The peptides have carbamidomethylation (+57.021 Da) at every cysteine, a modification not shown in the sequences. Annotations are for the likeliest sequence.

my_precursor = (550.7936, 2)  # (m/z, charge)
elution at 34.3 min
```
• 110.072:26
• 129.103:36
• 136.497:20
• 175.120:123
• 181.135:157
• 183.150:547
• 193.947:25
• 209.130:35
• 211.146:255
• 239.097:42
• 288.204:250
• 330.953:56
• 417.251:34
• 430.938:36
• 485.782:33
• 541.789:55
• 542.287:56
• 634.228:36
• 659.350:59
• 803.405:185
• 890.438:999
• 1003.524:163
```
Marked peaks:
mz,ion
175.120,y1
288.204,y2
417.251,y3
659.350,y5
803.405,y7
890.438,y8
1003.524,y9
211.146,b2
183.150,a2
541.789,p-H2O(2+)
542.287,p-H2O(2+)+i
Top hit: PLSGSNQEIR
How sure: 99%
Modifications: none
Molecular formula: C45H77N15O17
Calculated mass: 1099.5622 Da
Measured neutral mass: 1099.573 Da

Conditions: The sample derives from Homo sapiens. Fragment ions were generated by HCD.